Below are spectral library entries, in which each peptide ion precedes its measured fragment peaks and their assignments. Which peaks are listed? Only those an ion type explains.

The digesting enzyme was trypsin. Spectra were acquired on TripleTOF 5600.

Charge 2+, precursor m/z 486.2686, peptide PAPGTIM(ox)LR
(141.100, 33)(a2)  (155.080, 14)(internal PG)  (169.093, 23)(b2)  (175.117, 12)(y1)  (288.203, 8)(y2)
(371.240, 8)(y3-CH4SO)  (393.224, 13)(y7-H2O++)  (402.222, 100)(y7++)  (435.238, 10)(y3)  (437.745, 13)(y8++)
(484.320, 8)(y4-CH4SO)  (548.326, 8)(y4)  (585.369, 15)(y5-CH4SO)  (642.385, 41)(y6-CH4SO)  (649.365, 21)(y5)
(706.380, 20)(y6)  (803.440, 75)(y7)  (810.474, 12)(y8-CH4SO)  (874.472, 12)(y8)
P(correct): 0.99

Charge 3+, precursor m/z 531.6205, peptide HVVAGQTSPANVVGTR
(209.138, 39)(a2)  (237.130, 33)(b2)  (283.139, 29)(internal PAN)  (318.197, 39)(b3-H2O)  (333.189, 36)(y3)
(336.203, 16)(b3)  (407.240, 56)(b4)  (432.253, 63)(y4)  (464.260, 23)(b5)  (592.315, 42)(b6)
(675.356, 32)(b7-H2O)  (693.356, 19)(b7)  (716.410, 36)(y7)  (762.389, 33)(b8-H2O)  (813.458, 100)(y8)
(900.484, 19)(y9)  (1062.520, 13)(b11)
P(correct): 0.99

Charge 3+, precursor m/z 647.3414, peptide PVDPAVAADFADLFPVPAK
(120.078, 30)(imm F)  (258.107, 13)(internal AAD)  (268.166, 11)(internal PAV)  (312.156, 34)(b3)  (315.203, 100)(y3)
(480.239, 27)(b5)  (511.333, 36)(y5)  (579.317, 65)(b6)  (650.357, 21)(b7)  (658.382, 42)(y6)
(721.391, 14)(b8)  (771.463, 16)(y7)  (836.407, 56)(b9)  (886.502, 32)(y8)  (957.552, 31)(y9)
(1169.568, 32)(b12)  (1282.630, 19)(b13)  (1429.698, 19)(b14)  (1526.776, 10)(b15)
P(correct): 0.99